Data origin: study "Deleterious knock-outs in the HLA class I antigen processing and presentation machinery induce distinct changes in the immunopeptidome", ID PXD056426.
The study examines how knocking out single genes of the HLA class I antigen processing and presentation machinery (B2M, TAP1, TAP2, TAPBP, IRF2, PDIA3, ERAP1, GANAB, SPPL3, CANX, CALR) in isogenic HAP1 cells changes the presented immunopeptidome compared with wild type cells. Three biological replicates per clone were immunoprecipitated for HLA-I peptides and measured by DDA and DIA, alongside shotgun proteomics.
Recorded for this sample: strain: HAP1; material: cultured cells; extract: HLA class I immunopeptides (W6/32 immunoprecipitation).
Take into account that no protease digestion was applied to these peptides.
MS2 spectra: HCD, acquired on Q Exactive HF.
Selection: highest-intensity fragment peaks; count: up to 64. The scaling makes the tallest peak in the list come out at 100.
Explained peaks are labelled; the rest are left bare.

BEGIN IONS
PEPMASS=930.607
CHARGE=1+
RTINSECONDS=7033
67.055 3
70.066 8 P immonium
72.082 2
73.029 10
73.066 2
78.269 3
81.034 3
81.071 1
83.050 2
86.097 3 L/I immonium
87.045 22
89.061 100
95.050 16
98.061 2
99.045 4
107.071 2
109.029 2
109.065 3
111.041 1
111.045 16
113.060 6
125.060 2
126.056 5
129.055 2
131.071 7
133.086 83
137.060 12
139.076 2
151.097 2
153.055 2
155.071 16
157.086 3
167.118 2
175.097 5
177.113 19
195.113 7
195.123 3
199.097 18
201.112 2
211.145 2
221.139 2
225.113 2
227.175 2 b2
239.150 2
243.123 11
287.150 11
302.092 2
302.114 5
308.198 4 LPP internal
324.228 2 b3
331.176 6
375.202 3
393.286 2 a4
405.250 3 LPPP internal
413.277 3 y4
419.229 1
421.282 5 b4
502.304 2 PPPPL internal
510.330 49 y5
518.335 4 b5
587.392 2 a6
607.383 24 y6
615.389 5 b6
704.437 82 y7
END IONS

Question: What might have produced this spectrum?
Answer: LLPPPPLLA [90%] or LLPPPIAPL [5%]
More than one sequence is compatible with the scan.

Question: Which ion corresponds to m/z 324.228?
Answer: The ion at m/z 324.228 is b3, corresponding to the first 3 residues (LLP), charge 1+.